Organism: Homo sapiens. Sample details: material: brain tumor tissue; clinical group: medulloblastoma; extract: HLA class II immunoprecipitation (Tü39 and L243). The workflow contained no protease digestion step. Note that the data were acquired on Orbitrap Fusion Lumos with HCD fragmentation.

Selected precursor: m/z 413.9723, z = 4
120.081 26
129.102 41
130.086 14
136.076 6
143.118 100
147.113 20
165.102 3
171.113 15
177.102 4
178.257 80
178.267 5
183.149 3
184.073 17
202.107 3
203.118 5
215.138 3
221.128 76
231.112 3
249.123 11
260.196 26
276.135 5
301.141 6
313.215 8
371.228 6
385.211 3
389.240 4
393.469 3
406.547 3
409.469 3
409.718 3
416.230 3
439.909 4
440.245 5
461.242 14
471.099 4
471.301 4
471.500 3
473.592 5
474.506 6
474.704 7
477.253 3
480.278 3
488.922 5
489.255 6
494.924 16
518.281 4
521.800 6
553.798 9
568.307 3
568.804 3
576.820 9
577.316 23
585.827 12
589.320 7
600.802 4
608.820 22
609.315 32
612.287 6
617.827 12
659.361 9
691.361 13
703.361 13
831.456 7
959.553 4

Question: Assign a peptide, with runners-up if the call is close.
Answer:
  GLTFQM[Oxidation]KKNAEELK (near certain, 99%)

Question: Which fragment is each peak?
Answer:
120.08  imm F
129.10  y(1)-H2O+
130.09  y(1)-NH3+
143.12  a(2)+
147.11  y(1)+
171.11  b(2)+
215.14  int(LT)
221.13  int(TF-CO)
231.11  int(TF-H2O)
249.12  int(TF)
260.20  y(2)+
276.14  int(FQ)
371.23  y(3)-H2O+
389.24  y(3)+
409.47  prec-H2O++++
409.72  prec-NH3++++
416.23  y(7)++
461.24  y(11)+++
480.28  y(8)++
494.92  y(12)+++
518.28  y(4)+
521.80  y(9)-CH4SO++
553.80  y(9)++
585.83  y(10)-CH4SO++
589.32  y(5)+
608.82  y(10)-H2O++
609.32  y(10)-NH3++
617.83  y(10)++
659.36  y(11)-CH4SO++
691.36  y(11)++
703.36  y(6)+
831.46  y(7)+
959.55  y(8)+